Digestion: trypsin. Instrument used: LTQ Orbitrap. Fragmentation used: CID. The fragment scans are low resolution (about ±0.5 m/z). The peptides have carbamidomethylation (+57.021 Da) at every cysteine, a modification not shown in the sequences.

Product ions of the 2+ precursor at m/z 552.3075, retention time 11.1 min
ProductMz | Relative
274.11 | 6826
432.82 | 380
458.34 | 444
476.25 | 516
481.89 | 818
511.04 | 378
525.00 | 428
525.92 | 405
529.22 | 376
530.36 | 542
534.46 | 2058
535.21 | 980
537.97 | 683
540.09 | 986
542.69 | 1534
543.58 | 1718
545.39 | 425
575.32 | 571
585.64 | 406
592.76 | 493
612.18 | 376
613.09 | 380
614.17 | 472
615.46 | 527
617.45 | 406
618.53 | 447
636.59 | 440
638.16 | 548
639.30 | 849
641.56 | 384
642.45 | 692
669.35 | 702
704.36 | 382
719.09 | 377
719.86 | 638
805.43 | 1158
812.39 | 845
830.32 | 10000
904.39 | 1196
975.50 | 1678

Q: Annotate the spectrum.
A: y2 at 274.11, y4 at 476.25, y5 at 575.32, y6 at 704.36, y7 at 805.43, y8 at 904.39, y9 at 975.50, b5 at 529.22, b8 at 830.32, b8-H2O at 812.39, p-H2O^2+ at 543.58

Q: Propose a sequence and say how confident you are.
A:
  KAVTEVSDVR (0.99)